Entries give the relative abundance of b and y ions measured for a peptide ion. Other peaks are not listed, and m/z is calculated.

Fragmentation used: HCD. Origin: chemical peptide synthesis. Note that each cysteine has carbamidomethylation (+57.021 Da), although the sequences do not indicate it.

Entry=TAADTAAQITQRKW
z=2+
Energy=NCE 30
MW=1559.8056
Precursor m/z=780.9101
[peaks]
173.092|68 = b(2)
244.129|21 = b(3)
333.192|16 = y(2)
359.156|47 = b(4)
460.204|21 = b(5)
489.293|26 = y(3)
515.793|5 = y(8)++
531.241|21 = b(6)
551.312|16 = y(9)++
601.836|47 = y(10)++
617.352|21 = y(4)
659.349|26 = y(11)++
678.865|16 = b(13)++
694.868|84 = y(12)++
718.399|95 = y(5)
730.386|21 = y(13)++
831.484|63 = y(6)
843.421|11 = b(9)
959.542|74 = y(7)
1030.579|100 = y(8)
1101.616|63 = y(9)
1202.664|37 = y(10)
1228.628|5 = b(12)
1317.691|26 = y(11)
1388.728|16 = y(12)

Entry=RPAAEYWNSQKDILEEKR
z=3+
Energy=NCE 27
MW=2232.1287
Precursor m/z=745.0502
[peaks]
175.119|60 = y(1)
303.214|60 = y(2)
515.798|20 = y(8)++
525.278|40 = b(5)
674.383|60 = y(5)
680.365|20 = y(11)++
688.341|40 = b(6)
723.842|60 = b(12)++
787.467|40 = y(6)
874.421|40 = b(7)
902.494|100 = y(7)
965.968|20 = b(16)++
988.464|40 = b(8)
1030.016|20 = b(17)++
1030.589|40 = y(8)
1039.021|20 = y(17)++
1203.554|40 = b(10)

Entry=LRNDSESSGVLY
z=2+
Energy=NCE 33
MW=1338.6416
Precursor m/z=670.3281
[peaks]
182.081|32 = y(1)
270.192|2 = b(2)
295.165|42 = y(2)
358.172|2 = b(6)++
401.688|2 = b(7)++
473.715|5 = b(9)++
499.262|9 = b(4)
523.249|2 = b(10)++
586.294|4 = b(5)
715.337|14 = b(6)
802.369|7 = b(7)
841.394|3 = y(8)
889.401|6 = b(8)
946.422|100 = b(9)
1045.491|94 = b(10)
1158.575|11 = b(11)